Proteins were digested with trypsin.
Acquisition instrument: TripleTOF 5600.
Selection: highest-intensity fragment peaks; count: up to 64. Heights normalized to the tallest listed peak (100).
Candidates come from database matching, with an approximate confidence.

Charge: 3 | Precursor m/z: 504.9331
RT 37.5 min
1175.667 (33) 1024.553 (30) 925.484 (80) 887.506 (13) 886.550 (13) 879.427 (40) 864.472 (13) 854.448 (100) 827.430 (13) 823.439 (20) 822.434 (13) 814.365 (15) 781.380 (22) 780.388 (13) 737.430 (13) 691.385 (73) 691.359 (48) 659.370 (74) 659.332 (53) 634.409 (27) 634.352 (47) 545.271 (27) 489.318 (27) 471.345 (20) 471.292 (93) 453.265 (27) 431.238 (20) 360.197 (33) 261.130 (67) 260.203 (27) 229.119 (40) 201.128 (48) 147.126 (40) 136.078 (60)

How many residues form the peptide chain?
13 residues long.

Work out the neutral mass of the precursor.
The expression (m/z − 1.00728) × 3 evaluates to 1511.777 Da.

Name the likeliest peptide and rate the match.
1. VEPYVAYGYPNLK (99%)

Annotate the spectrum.
ion	m/z
y7	854.448
y4	471.292
y8	925.484
y6	691.385
imm Y	136.078
b6	659.332
a2	201.128
y5	634.352
b2	229.119
b8	879.427
int. PYV	360.197
y9	1024.553
y2	260.203
int. PYVA	431.238